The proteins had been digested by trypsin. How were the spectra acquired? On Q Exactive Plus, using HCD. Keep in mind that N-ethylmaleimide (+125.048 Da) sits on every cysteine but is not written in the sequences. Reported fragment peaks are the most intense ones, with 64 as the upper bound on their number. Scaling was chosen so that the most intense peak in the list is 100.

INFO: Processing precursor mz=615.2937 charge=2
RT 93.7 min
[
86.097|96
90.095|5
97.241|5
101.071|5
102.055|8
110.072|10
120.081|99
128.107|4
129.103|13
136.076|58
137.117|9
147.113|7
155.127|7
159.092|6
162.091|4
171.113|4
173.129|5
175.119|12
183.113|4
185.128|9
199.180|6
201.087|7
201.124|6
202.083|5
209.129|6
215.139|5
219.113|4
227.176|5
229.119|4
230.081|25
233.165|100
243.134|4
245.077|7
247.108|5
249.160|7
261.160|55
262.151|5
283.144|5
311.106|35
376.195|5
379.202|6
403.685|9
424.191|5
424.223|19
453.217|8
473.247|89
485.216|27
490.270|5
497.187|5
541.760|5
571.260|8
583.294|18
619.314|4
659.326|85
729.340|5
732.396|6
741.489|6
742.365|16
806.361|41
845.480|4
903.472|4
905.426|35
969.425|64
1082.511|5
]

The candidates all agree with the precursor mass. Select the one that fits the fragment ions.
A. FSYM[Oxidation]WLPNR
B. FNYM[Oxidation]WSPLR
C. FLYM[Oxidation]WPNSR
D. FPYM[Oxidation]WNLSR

The peptide is FLYM[Oxidation]WPNSR (C). How many b and y ions match? 3 for A, 3 for B, 14 for C and 4 for D.

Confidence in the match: near certain
Fragment assignments:
| m/z | ion |
|---|---|
| 233.165 | a2 |
| 120.081 | Imm-F |
| 86.097 | Imm-L/I |
| 473.247 | y4 |
| 659.326 | y5 |
| 969.425 | y7 |
| 136.076 | Imm-Y |
| 261.160 | b2 |
| 806.361 | y6 |
| 311.106 | internal YM[Oxidation] |
| 905.426 | y7-CH4SO |
| 485.216 | y7++ |
| 424.223 | b3 |
| 583.294 | prec-CH4SO++ |
| 742.365 | y6-CH4SO |
| 175.119 | y1 |
| 403.685 | y6++ |
| 453.217 | y7-CH4SO++ |
| 571.260 | b4 |
| 159.092 | Imm-W |
| 497.187 | internal YM[Oxidation]W |
| 376.195 | y3 |
| 541.760 | y8++ |
| 424.191 | internal LYM[Oxidation] |
| 1082.511 | y8 |
| 202.083 | internal NS |
| 262.151 | y2 |